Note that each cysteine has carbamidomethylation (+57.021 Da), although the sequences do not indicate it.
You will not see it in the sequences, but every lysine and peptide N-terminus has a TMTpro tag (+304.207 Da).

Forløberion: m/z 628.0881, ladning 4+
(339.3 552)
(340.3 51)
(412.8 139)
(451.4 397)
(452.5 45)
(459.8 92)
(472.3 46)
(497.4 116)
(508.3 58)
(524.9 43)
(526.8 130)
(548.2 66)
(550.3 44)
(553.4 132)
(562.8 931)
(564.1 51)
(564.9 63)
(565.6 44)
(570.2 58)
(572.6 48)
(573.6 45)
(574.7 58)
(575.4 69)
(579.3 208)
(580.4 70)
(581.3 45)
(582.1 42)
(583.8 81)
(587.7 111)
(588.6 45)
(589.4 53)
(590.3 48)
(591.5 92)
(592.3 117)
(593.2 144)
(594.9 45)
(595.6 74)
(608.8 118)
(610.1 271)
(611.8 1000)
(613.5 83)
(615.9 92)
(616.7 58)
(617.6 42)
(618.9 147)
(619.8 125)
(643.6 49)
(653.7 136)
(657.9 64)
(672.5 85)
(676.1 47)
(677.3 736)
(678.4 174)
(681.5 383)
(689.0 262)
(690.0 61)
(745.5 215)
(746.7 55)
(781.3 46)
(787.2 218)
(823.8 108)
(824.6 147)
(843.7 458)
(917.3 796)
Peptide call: SHS(+79.97)QDIPVIPNLFPEK, probability 0.65; else S(+79.97)HSQDIPVIPNLFPEK, probability 0.35
Same sequence; the site is what is uncertain.
From protein: Sodium-dependent multivitamin transporter (Slc5a6, Q5U4D8); Position in protein: 583-598; Neutral mass: 2508.323 Da
Fragment ions (first sequence): {"b13++": 917.3, "y3": 677.3, "y3++": 339.3, "y12++ or b12++": 843.7, "y1": 451.4, "b11++": 787.2, "y4": 824.6, "b4++ or y4++": 412.8, "b8-H2O++": 615.9, "y1 M+1": 452.5}

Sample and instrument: Biological source: Mus musculus. Recorded for this sample: strain: Collaborative Cross strains (mixed in multiplex); material: kidney; treatment: fasted 6 hours; extract: Fe-NTA phosphopeptide enrichment; multiplexed samples: male and female mice of 58 Collaborative Cross strains plus pooled reference. The proteins underwent trypsin digestion. Fragmentation was carried out by CID. Low-resolution MS/MS; allow 0.5 m/z on fragment masses.